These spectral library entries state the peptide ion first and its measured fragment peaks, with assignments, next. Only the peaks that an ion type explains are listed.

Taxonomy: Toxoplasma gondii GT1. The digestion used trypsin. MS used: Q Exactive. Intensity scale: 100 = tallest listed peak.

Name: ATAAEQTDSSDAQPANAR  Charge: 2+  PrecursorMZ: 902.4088
* 1489.627[12%] y14
* 1360.606[16%] y13
* 1343.601[12%] y13-NH3
* 1342.573[4%] y13-H2O
* 1232.547[45%] y12
* 1214.534[4%] y12-H2O
* 1131.499[37%] y11
* 1016.471[25%] y10
* 929.432[13%] y9
* 842.407[15%] y8
* 727.388[22%] y7
* 656.349[13%] y6
* 572.272[5%] b6
* 528.288[100%] y5
* 511.260[9%] y5-NH3
* 444.208[9%] b5
* 426.196[9%] b5-H2O
* 360.197[7%] y3
* 329.146[5%] internal AEQ
* 315.166[8%] b4
* 287.172[4%] a4
* 272.124[7%] internal AAE
* 258.107[4%] internal EQ
* 246.155[5%] y2
* 244.129[10%] b3
* 226.119[22%] b3-H2O
* 201.087[7%] internal AE
* 175.119[6%] y1
* 173.091[7%] b2
* 155.081[7%] b2-H2O
How sure: almost certain, 99%

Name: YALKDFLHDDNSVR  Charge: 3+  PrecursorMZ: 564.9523
* 1217.543[12%] y10
* 1102.521[9%] y9
* 955.457[14%] y8
* 851.467[8%] b7
* 842.374[40%] y7
* 833.448[11%] b7-H2O
* 765.393[14%] y13²⁺
* 729.865[29%] y12²⁺
* 705.315[55%] y6
* 609.280[23%] y10²⁺
* 590.288[20%] y5
* 551.766[12%] y9²⁺
* 510.594[12%] y13³⁺
* 504.283[7%] internal LKDF
* 486.914[8%] y12³⁺
* 476.278[6%] b4
* 475.262[23%] y4
* 421.691[33%] y7²⁺
* 357.213[6%] internal LKD
* 235.108[45%] b2
* 207.113[41%] a2
* 175.119[34%] y1
* 136.076[79%] immonium Y
* 120.081[100%] immonium F
How sure: almost certain, 99%

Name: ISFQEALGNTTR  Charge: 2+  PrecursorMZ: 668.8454
* 1223.595[9%] y11
* 1136.571[11%] y10
* 989.505[23%] y9
* 972.480[11%] y9-NH3
* 861.443[54%] y8
* 843.435[4%] y8-H2O
* 732.400[41%] y7
* 661.366[26%] y6
* 548.279[43%] y5
* 531.257[4%] y5-NH3
* 492.206[4%] internal SFQE
* 491.254[7%] y4
* 486.248[8%] y9-H2O²⁺
* 405.176[4%] internal FQE
* 377.214[3%] y3
* 363.164[4%] internal SFQ
* 330.178[4%] b3-H2O
* 329.145[5%] internal QEA
* 314.171[6%] internal EAL
* 201.123[9%] b2
* 183.112[4%] b2-H2O
* 175.119[14%] y1
* 173.129[10%] a2
* 120.081[100%] immonium F
* 102.055[7%] immonium E
* 101.072[10%] immonium Q
How sure: almost certain, 99%